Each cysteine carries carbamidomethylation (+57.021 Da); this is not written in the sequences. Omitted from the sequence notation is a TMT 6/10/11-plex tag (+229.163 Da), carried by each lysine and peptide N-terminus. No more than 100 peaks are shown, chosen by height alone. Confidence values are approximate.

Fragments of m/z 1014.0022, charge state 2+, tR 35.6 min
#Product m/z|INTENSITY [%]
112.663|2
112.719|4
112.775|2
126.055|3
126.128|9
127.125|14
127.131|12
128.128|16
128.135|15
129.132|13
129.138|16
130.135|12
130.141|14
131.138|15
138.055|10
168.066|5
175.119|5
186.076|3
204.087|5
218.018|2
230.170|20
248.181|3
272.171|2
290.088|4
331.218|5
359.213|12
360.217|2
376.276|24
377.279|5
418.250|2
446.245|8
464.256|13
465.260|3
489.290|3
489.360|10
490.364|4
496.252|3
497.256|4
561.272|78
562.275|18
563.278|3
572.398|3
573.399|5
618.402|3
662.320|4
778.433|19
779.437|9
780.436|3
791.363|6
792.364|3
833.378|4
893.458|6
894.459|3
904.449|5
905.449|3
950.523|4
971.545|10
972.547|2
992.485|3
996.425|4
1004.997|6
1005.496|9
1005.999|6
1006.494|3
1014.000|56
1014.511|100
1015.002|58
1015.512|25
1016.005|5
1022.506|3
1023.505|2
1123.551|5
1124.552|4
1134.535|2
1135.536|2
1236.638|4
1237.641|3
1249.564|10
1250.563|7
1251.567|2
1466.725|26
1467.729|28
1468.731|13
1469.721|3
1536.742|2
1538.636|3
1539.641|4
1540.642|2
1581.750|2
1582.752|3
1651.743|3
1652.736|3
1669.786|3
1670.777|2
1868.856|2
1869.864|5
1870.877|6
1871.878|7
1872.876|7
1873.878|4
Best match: ESN(+0.98)TELTEDCEIK
Probability correct: 99%
Molecular formula: C78[13C]8H141N17[15N]2O34S | Monoisotopic mass: 2025.9818 Da | Bond coverage: 12 of 12 | From protein: HMW kininogen-II (Kng2, Q6S9I3) | Measured neutral mass: 2025.990 Da | Order not shown by the fragments: none
Fragment assignments:
reporter: 126.13
reporter: 127.13
reporter: 127.13
reporter: 128.13
reporter: 128.14
reporter: 129.13
reporter: 129.14
reporter: 130.14
reporter: 130.14
reporter: 131.14
tag ion: 230.17
a1: 331.22
b1: 359.21
b1 isotope: 360.22
y1: 376.28
y1 isotope: 377.28
a2: 418.25
b2: 446.25
y2: 489.36
y2 isotope: 490.36
b3: 561.27
b3 isotope: 562.28
b3 2nd isotope: 563.28
y3: 618.40
b4: 662.32
y4: 778.43
y4 isotope: 779.44
y4 2nd isotope: 780.44
b5: 791.36
b5 isotope: 792.36
y5: 893.46
y5 isotope: 894.46
b6: 904.45
b6 isotope: 905.45
precursor-H2O++: 1005.00
b7: 1005.50
b7 isotope: 1006.49
precursor++: 1014.00
y6: 1022.51
y6 isotope: 1023.51
y7: 1123.55
y7 isotope: 1124.55
b8: 1134.54
b8 isotope: 1135.54
y8: 1236.64
y8 isotope: 1237.64
b9: 1249.56
b9 isotope: 1250.56
b9 2nd isotope: 1251.57
y10: 1466.73
y10 isotope: 1467.73
y10 2nd isotope: 1468.73
b11: 1538.64
b11 isotope: 1539.64
b11 2nd isotope: 1540.64
y11: 1581.75
y11 isotope: 1582.75

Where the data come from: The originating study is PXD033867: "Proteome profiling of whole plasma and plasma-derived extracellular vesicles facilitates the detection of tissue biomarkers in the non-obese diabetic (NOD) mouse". This sample is of Mus musculus origin. Plasma from pre-diabetic NOD mice (a type 1 diabetes model) was profiled as whole depleted plasma and as plasma-derived extracellular vesicle fractions. The aim was to test whether parallel analysis increases proteome depth and helps find tissue-enriched proteins. Sample conditions: strain: NOD; fraction: HiRIEF fraction 01. Digestion was done with trypsin. The measurements used Q Exactive HF as the mass spectrometer and HCD for fragmentation.